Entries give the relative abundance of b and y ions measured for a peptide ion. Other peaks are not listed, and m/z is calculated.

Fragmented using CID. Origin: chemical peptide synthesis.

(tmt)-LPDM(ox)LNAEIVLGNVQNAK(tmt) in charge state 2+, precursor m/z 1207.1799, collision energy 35
343.254 | 8 (b1)
376.276 | 12 (y1)
440.307 | 1 (b2)
447.313 | 11 (y2)
555.334 | 63 (b3)
561.356 | 19 (y3)
689.414 | 24 (y4)
702.369 | 4 (b4)
707.417 | 1 (y11 2+)
742.935 | 1 (y12 2+)
788.483 | 18 (y5)
815.453 | 5 (b5)
902.526 | 21 (y6)
929.496 | 9 (b6)
959.547 | 100 (y7)
987.530 | 2 (y16 2+)
1000.534 | 9 (b7)
1036.056 | 8 (y17 2+)
1072.631 | 86 (y8)
1129.576 | 30 (b8)
1171.700 | 65 (y9)
1242.660 | 22 (b9)
1284.784 | 40 (y10)
1341.729 | 26 (b10)
1413.826 | 22 (y11)
1454.813 | 23 (b11)
1484.863 | 20 (y12)
1511.834 | 5 (b12)
1598.906 | 19 (y13)
1625.877 | 6 (b13)
1711.990 | 7 (y14)
1724.945 | 8 (b14)
1853.004 | 4 (b15)
1859.026 | 19 (y15)
1967.047 | 3 (b16)
1974.053 | 7 (y16)

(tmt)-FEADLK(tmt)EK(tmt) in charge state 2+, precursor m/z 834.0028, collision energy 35
376.276 | 28 (y1)
377.239 | 12 (b1)
488.334 | 74 (y4 2+)
505.318 | 9 (y2)
506.281 | 32 (b2)
545.847 | 8 (y5 2+)
577.318 | 12 (b3)
581.847 | 29 (b6 2+)
645.887 | 19 (y7 2+)
646.369 | 15 (b7 2+)
692.345 | 98 (b4)
805.429 | 8 (b5)
862.576 | 12 (y3)
975.660 | 100 (y4)
1090.687 | 12 (y5)
1161.724 | 19 (y6)
1162.687 | 31 (b6)
1290.767 | 21 (y7)
1291.730 | 36 (b7)

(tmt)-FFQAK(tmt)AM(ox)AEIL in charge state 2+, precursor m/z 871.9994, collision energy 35
377.239 | 6 (b1)
524.307 | 4 (b2)
540.834 | 10 (b5 2+)
576.352 | 8 (b6 2+)
592.301 | 2 (y5)
610.350 | 1 (y9 2+)
649.870 | 14 (b7 2+)
652.366 | 8 (b3)
663.338 | 1 (y6)
683.884 | 12 (y10 2+)
685.389 | 13 (b8 2+)
723.403 | 7 (b4)
749.910 | 90 (b9 2+)
806.452 | 100 (b10 2+)
1020.596 | 3 (y7)
1080.661 | 5 (b5)
1091.633 | 3 (y8)
1151.698 | 3 (b6)
1219.692 | 2 (y9)
1366.760 | 4 (y10)

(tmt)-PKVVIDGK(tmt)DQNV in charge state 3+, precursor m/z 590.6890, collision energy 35
232.129 | 4 (y2)
277.697 | 21 (b3 2+)
327.223 | 38 (b1)
360.188 | 4 (y3)
383.773 | 21 (b5 2+)
441.287 | 46 (b6 2+)
445.251 | 8 (y6 2+)
455.318 | 25 (b2)
469.797 | 8 (b7 2+)
475.215 | 17 (y4)
502.764 | 17 (y7 2+)
554.386 | 42 (b3)
559.306 | 100 (y8 2+)
608.840 | 4 (y9 2+)
648.426 | 46 (b8 2+)
653.455 | 25 (b4)
658.375 | 8 (y10 2+)
705.940 | 46 (b9 2+)
766.539 | 12 (b5)
769.969 | 42 (b10 2+)
832.473 | 4 (y5)
881.566 | 8 (b6)
889.494 | 25 (y6)
1004.521 | 25 (y7)
1117.605 | 12 (y8)

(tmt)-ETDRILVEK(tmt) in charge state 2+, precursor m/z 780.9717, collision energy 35
359.213 | 7 (b1)
376.276 | 39 (y1)
460.260 | 4 (b2)
479.282 | 1 (b6 2+)
493.832 | 100 (y6 2+)
505.318 | 20 (y2)
528.816 | 1 (b7 2+)
551.345 | 4 (y7 2+)
575.287 | 59 (b3)
593.337 | 20 (b8 2+)
601.869 | 69 (y8 2+)
604.387 | 16 (y3)
717.471 | 23 (y4)
731.389 | 21 (b4)
830.555 | 28 (y5)
844.473 | 4 (b5)
957.557 | 9 (b6)
986.656 | 49 (y6)
1056.625 | 14 (b7)
1101.683 | 2 (y7)
1185.668 | 36 (b8)
1202.731 | 8 (y8)

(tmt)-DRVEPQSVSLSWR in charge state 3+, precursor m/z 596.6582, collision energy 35
175.119 | 4 (y1)
251.153 | 25 (b2 2+)
300.687 | 9 (b3 2+)
345.197 | 12 (b1)
361.198 | 4 (y2)
365.208 | 100 (b4 2+)
413.735 | 6 (b5 2+)
448.230 | 13 (y3)
477.764 | 23 (b6 2+)
501.298 | 2 (b2)
521.280 | 33 (b7 2+)
530.283 | 17 (y9 2+)
561.314 | 12 (y4)
570.814 | 22 (b8 2+)
600.367 | 2 (b3)
614.330 | 27 (b9 2+)
648.346 | 41 (y5)
670.872 | 21 (b10 2+)
714.388 | 34 (b11 2+)
729.409 | 9 (b4)
747.415 | 13 (y6)
807.428 | 2 (b12 2+)
834.447 | 25 (y7)
954.521 | 1 (b6)
962.505 | 2 (y8)
1041.553 | 3 (b7)
1059.558 | 48 (y9)
1188.601 | 1 (y10)
1287.669 | 1 (y11)

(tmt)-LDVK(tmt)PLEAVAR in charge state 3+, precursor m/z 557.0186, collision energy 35
173.116 | 1 (y3 2+)
175.119 | 6 (y1)
329.698 | 9 (y6 2+)
343.254 | 7 (b1)
345.224 | 1 (y3)
416.262 | 15 (y4)
458.281 | 77 (b2)
506.334 | 2 (b5 2+)
545.304 | 10 (y5)
562.876 | 2 (b6 2+)
606.387 | 100 (y9 2+)
627.397 | 41 (b7 2+)
662.916 | 40 (b8 2+)
663.901 | 22 (y10 2+)
712.450 | 30 (b9 2+)
747.968 | 35 (b10 2+)
755.441 | 46 (y7)

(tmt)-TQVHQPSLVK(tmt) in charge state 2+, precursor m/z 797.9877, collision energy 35
331.218 | 4 (b1)
376.276 | 15 (y1)
412.235 | 1 (b5 2+)
459.276 | 19 (b2)
475.344 | 11 (y2)
504.277 | 1 (b7 2+)
558.345 | 20 (b3)
560.819 | 2 (b8 2+)
588.428 | 4 (y3)
610.353 | 3 (b9 2+)
632.882 | 1 (y9 2+)
675.460 | 4 (y4)
695.404 | 27 (b4)
772.513 | 100 (y5)
823.462 | 49 (b5)
900.572 | 12 (y6)
920.515 | 1 (b6)
1007.547 | 1 (b7)
1037.630 | 24 (y7)
1120.631 | 4 (b8)
1136.699 | 7 (y8)
1219.700 | 12 (b9)
1264.757 | 2 (y9)

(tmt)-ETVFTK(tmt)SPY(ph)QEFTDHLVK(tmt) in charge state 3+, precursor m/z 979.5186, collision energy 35
359.213 | 17 (b1)
363.247 | 2 (y4 2+)
376.276 | 63 (y1)
420.761 | 1 (y5 2+)
460.260 | 12 (b2)
471.285 | 5 (y6 2+)
475.344 | 38 (y2)
544.819 | 13 (y7 2+)
559.329 | 20 (b3)
582.855 | 38 (b6 2+)
588.428 | 25 (y3)
609.340 | 4 (y8 2+)
626.371 | 42 (b7 2+)
673.369 | 9 (y9 2+)
674.897 | 9 (b8 2+)
706.397 | 16 (b4)
725.487 | 95 (y4)
794.884 | 13 (y10 2+)
796.412 | 17 (b9 2+)
807.445 | 22 (b5)
840.514 | 27 (y5)
843.411 | 30 (y11 2+)
860.442 | 21 (b10 2+)
886.927 | 26 (y12 2+)
924.963 | 48 (b11 2+)
941.562 | 100 (y6)
998.497 | 14 (b12 2+)
1049.021 | 17 (b13 2+)
1065.555 | 18 (y13 2+)
1088.630 | 44 (y7)
1106.534 | 95 (b14 2+)
1116.079 | 10 (y14 2+)
1164.703 | 20 (b6)
1175.064 | 28 (b15 2+)
1189.614 | 14 (y15 2+)
1217.673 | 16 (y8)
1231.606 | 33 (b16 2+)
1239.148 | 7 (y16 2+)
1251.735 | 21 (b7)
1281.140 | 37 (b17 2+)
1289.672 | 16 (y17 2+)
1345.731 | 12 (y9)
1348.788 | 6 (b8)
1588.761 | 5 (y10)
1591.817 | 2 (b9)
1685.814 | 19 (y11)
1719.876 | 1 (b10)
1772.846 | 4 (y12)
1848.918 | 1 (b11)

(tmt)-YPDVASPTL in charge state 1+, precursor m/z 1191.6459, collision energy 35
393.234 | 20 (b1)
417.234 | 2 (y4)
490.286 | 1 (b2)
605.313 | 93 (b3)
704.382 | 40 (b4)
775.419 | 63 (b5)
799.420 | 32 (y8)
862.451 | 100 (b6)
959.504 | 3 (b7)
1060.551 | 18 (b8)